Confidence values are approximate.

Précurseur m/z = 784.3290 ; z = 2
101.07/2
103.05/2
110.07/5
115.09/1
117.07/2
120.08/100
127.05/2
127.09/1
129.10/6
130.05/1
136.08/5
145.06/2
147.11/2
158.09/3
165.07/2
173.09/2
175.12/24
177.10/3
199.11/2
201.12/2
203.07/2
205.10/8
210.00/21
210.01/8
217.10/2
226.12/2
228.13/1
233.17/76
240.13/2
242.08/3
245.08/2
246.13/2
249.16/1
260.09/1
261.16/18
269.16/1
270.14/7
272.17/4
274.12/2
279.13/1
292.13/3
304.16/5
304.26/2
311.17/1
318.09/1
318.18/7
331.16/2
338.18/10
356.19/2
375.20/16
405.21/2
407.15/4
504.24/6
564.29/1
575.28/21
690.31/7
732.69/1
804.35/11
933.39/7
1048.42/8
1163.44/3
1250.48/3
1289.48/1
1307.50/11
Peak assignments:
y1+ +R	175.12
y2+ +E	304.16
y3+ +A	375.20
y4+ +E	504.24
y5+ +A	575.28
y6+ +D	690.31
y7+ +N	804.35
y8+ +E	933.39
y9+ +D	1048.42
y10+ +D	1163.44
y11+ +S	1250.48
y12+ +G	1307.50
b2+ +LF	261.16
b3+ +G	318.18
b4+ +S	405.21
y1-NH3+	158.09
y12-H2O+	1289.48
a2+	233.17
GS-CO internal	117.07
GS-H2O internal	127.05
GS internal	145.06
FG-CO internal	177.10
SD internal	203.07
FG internal	205.10
GSD-H2O internal	242.08
DE internal	245.08
GSD internal	260.09
FGS-H2O internal	274.12
FGS internal	292.13
SDD internal	318.09
FGSD internal	407.15
Imm-F	120.08
Possible identities:
1) LFGSDDENDAEAER (confidence 0.99)
Formula: C63H94N18O29; Precursor mass error: +0.0 ppm; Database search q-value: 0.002; Measured neutral mass: 1566.643 Da; Stretches of unproven order: L1-F2

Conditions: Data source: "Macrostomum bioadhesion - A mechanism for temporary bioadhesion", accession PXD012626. The material is from Macrostomum lignano. Sample details: strain: DV1. The digest was prepared with trypsin. MS/MS on Q Exactive, fragmentation by HCD.